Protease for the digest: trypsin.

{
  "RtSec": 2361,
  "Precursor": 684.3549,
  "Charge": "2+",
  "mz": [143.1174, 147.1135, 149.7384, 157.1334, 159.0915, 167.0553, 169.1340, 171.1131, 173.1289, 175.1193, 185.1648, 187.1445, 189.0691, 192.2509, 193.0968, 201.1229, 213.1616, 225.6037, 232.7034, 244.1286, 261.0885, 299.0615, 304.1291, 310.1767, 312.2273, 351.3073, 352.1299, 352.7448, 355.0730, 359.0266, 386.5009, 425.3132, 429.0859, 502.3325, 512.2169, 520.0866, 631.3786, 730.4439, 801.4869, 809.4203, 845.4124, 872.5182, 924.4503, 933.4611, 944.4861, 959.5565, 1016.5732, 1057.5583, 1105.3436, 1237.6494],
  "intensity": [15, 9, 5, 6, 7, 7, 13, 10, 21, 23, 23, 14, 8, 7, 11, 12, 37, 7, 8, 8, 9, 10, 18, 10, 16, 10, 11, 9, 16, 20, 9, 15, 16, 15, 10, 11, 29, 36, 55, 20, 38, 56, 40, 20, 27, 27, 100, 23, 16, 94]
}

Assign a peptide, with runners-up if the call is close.
MGYGSAAVELLTR
Reliability: 0.99

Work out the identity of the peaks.
y1	175.1193
y4	502.3325
y5	631.3786
y6	730.4439
y7	801.4869
y8	872.5182
y9	959.5565
y10	1016.5732
b2	189.0691
b3	352.1299